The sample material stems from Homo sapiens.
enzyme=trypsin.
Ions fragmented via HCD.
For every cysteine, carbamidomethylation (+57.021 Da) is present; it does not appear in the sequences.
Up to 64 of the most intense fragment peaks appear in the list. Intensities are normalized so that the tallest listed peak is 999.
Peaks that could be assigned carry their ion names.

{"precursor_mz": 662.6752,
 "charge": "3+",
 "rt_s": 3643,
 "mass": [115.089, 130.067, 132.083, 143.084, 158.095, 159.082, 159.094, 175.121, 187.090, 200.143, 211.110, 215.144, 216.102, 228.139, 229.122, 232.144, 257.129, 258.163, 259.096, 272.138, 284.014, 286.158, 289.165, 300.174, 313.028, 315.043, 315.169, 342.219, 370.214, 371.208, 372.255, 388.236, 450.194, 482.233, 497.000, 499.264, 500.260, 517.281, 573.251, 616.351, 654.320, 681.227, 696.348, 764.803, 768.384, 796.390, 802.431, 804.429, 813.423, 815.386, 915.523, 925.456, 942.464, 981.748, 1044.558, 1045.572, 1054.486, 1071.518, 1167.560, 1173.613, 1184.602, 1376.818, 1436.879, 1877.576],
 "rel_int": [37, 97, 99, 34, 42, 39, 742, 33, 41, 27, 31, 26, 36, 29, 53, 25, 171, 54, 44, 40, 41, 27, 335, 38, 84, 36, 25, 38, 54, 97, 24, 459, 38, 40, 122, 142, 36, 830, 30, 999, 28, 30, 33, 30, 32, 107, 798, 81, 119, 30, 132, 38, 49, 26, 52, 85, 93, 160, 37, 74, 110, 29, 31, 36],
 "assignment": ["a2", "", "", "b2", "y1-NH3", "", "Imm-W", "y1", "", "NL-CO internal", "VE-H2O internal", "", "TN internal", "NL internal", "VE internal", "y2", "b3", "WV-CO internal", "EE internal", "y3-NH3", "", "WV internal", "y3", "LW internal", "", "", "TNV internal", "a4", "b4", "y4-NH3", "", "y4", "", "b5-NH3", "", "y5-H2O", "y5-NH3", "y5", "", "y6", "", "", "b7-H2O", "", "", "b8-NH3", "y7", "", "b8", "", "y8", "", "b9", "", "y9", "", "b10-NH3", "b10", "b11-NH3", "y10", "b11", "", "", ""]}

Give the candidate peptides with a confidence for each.
#1 AANLETNVEELWVEVGGR (confidence 0.99)

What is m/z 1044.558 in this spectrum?
You are looking at y9 at m/z 1044.558, which corresponds to the last 9 residues (ELWVEVGGR), charge 1+.

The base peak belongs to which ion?
The ion observed at m/z 616.351 is y6. It represents the last 6 residues (VEVGGR), charge 1+.

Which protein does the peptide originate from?
Protein patched homolog 1 (PTCH1, Q13635), residues 118 to 135.

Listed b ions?
b2, b3, b4, b8, b9, b10 and b11.